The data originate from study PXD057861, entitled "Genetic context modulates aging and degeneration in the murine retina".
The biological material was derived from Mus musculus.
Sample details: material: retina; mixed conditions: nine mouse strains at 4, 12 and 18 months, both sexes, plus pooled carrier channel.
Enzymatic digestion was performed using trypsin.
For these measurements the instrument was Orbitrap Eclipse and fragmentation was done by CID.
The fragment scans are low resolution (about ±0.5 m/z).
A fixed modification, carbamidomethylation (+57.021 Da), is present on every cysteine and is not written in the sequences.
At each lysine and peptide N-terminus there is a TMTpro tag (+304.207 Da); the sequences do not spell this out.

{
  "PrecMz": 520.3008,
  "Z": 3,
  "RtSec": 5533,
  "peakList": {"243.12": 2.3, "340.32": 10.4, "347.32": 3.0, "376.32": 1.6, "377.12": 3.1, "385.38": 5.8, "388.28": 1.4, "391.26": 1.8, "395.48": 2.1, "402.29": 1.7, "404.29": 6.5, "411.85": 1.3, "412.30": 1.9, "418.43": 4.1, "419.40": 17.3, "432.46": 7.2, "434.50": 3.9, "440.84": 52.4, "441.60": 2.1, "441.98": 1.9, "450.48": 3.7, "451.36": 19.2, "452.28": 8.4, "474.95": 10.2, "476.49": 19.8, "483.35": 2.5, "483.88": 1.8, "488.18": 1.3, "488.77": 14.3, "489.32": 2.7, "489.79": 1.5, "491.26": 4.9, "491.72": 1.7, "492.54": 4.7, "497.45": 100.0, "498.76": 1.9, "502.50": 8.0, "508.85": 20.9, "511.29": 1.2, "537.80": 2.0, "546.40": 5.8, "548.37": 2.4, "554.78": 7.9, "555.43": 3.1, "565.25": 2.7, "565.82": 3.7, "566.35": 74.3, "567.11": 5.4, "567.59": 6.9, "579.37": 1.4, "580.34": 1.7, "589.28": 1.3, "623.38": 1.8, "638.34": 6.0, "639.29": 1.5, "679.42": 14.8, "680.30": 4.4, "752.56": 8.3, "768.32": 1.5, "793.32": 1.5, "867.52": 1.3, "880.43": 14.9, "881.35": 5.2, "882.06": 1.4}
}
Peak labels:
m/z 451.36: y1
m/z 566.35: y2
m/z 679.42: y3
m/z 340.32: y3^2
m/z 404.29: y4^2
m/z 638.34: b2
m/z 752.56: b3
m/z 880.43: b4
m/z 440.84: b4^2
m/z 497.45: b5^2
m/z 548.37: y2-18
m/z 488.77: b5-18^2 or b5-17^2
m/z 639.29: b2 13C
m/z 680.30: y3 13C
m/z 881.35: b4 13C
Putative peptide: FWNQLDK, high
Molecular formula: C61[13C]14H113N13[15N]4O18 | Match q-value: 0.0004 | Species: Mus musculus | Observed mass: 1557.881 Da | Residues the ladder does not order: F1-W2